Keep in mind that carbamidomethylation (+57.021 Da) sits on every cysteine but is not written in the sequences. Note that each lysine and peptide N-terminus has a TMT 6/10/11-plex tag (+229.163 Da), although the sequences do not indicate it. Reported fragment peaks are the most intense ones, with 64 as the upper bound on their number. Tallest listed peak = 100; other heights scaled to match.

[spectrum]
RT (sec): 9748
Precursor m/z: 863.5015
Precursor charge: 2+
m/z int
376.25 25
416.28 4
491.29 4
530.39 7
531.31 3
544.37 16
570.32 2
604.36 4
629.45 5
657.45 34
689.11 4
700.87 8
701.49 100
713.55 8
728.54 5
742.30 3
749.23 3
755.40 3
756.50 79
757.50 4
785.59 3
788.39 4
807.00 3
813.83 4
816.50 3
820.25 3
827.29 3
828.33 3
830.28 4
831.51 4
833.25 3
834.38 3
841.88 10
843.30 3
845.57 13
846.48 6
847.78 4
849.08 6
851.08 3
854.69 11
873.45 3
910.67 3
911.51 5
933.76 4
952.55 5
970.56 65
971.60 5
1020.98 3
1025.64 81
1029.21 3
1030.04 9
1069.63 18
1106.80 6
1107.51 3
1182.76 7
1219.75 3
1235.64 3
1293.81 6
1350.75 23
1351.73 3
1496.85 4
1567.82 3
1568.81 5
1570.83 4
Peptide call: WQIVPGDPLDK
Reliability: 99%
PTMs: only the fixed ones; Molecular formula: C75[13C]8H130N16[15N]2O21; Intensity explained: 75%; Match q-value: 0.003; Protein: 116 kDa U5 small nuclear ribonucleoprotein component (EFTUD2, Q15029); Protein's organism: Homo sapiens; Precursor neutral mass: 1724.988 Da; Cleavage: one end was not made by the enzyme; Stretches of unproven order: none
Annotated peaks: y_1 = 376.25, y_2 = 491.29, y_3 = 604.36, y_4 = 701.49, y_5 = 816.50, y_6 = 873.45, y_7 = 970.56, y_8 = 1069.63, y_9 = 1182.76, b_1 = 416.28, b_2 = 544.37, b_3 = 657.45, b_4 = 756.50, b_6 = 910.67, b_7 = 1025.64, b_9 = 1235.64, b_10 = 1350.75, y_7-H2O = 952.55, y_10-NH3 = 1293.81, a_3 = 629.45, a_4 = 728.54, parent-H2O^2 = 854.69, b_4 iso1 = 757.50, y_7 iso1 = 971.60, b_10 iso1 = 1351.73

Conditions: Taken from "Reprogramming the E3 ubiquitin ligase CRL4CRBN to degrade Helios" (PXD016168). The sample was taken from Homo sapiens. Urea lysis, reduction/alkylation, methanol/chloroform precipitation, LysC/trypsin digestion, TMT 11-plex labelling, high-pH reversed-phase fractionation into 24 pooled fractions; nanoLC 190 min gradient on Orbitrap Fusion Lumos. Recorded for this sample: run type: fraction series; strain: Jurkat; material: cells; health: T-cell acute lymphoblastic leukemia cell line; time: 4 hours; tmt channels: vehicle (DMSO) x3, ALV1 1 µM, ALV2 1 µM; fraction: 9. Proteolysis: trypsin. Mass spectrometer Orbitrap Fusion Lumos, fragmentation CID. Expect fragment mass errors of up to 0.5 m/z.